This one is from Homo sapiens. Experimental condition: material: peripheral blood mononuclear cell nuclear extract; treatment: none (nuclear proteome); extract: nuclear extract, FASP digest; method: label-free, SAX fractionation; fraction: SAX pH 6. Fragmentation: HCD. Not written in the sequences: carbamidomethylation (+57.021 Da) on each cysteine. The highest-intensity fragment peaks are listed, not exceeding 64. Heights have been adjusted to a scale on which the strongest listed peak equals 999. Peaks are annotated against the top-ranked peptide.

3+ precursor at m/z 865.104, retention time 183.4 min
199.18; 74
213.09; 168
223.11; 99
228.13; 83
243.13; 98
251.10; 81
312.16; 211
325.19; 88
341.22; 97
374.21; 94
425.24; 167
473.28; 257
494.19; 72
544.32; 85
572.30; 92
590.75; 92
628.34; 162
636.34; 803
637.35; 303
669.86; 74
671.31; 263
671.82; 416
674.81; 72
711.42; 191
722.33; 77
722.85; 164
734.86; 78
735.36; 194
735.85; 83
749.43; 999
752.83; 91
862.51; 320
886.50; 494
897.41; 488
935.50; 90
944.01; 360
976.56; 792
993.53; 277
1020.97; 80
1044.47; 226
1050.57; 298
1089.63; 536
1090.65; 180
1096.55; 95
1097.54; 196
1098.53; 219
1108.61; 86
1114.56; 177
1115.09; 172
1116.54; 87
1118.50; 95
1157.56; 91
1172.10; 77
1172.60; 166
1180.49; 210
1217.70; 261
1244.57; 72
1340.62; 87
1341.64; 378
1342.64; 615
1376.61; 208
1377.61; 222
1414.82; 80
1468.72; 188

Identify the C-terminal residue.
Arginine [R].

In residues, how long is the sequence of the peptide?
Its length is 22 residues.

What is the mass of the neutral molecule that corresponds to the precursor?
2592.290 Da, from (m/z − 1.00728) × 3.

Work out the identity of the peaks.
213.09 (int(DP)), 223.11 (a2), 228.13 (int(VQ)), 251.10 (b2), 312.16 (int(DPV)), 325.19 (int(PVQ)), 341.22 (int(VQL)), 374.21 (y3), 473.28 (y4), 494.19 (b4), 590.75 (b10++), 636.34 (y5), 749.43 (y6), 752.83 (b13++), 862.51 (y7), 886.50 (y15++), 935.50 (y16-NH3++), 944.01 (y16++), 976.56 (y8), 993.53 (y17++), 1050.57 (y18++), 1089.63 (y9), 1172.10 (y20++), 1172.60 (y20++ isotope), 1180.49 (b10), 1217.70 (y10), 1376.61 (b12), 1377.61 (b12 isotope)

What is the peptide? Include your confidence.
YSDQNVDSRDPVQLNLLYVQAR
Est. probability: 99%

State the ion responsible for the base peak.
The peak at m/z 749.43 is the ion y6, which here means the last 6 residues (LYVQAR), charge 1+.

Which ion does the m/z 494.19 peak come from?
mz=494.19; ion=b4; description=the first 4 residues (YSDQ), charge 1+